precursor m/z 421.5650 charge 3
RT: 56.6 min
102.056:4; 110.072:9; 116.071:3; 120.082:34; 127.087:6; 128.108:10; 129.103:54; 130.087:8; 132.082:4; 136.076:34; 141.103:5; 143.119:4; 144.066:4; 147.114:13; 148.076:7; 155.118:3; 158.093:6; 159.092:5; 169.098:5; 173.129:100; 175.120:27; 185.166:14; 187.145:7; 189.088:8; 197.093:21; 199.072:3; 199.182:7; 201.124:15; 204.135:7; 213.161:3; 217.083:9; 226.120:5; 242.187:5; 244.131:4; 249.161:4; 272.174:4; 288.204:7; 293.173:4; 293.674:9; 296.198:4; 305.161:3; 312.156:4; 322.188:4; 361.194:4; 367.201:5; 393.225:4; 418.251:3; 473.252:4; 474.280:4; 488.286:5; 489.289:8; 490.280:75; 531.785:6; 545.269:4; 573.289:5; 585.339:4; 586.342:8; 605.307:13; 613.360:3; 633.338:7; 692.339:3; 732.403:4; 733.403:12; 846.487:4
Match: SIDTLKDPAFR
Probability: 99%
Mods: none; Bond coverage: 8 of 10; Protein match: Eukaryotic translation initiation factor 5B (FUN12, Q5A782); Species: Candida albicans; Order taken from the database: S1-I2, D3-T4
Fragment annotation: 120.08 (imm F), 141.10 (internal-PA-CO), 158.09 (y1-NH3), 169.10 (internal-PA), 173.13 (a2), 175.12 (y1), 189.09 (internal-DT-CO), 199.07 (internal-DT-H2O), 201.12 (b2), 217.08 (internal-DT), 242.19 (internal-LK), 244.13 (internal-KD), 305.16 (y2-NH3), 322.19 (y2), 367.20 (y6^2), 393.23 (y3), 473.25 (y4-NH3), 490.28 (y4), 531.79 (y9^2), 605.31 (y5), 733.40 (y6), 846.49 (y7)

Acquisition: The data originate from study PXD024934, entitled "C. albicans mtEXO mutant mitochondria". Species sampled: Candida albicans. Sample details: material: isolated mitochondria; extract: FASP trypsin digest. Proteins were digested with trypsin. Fragmentation by HCD; spectra measured on LTQ Orbitrap Elite.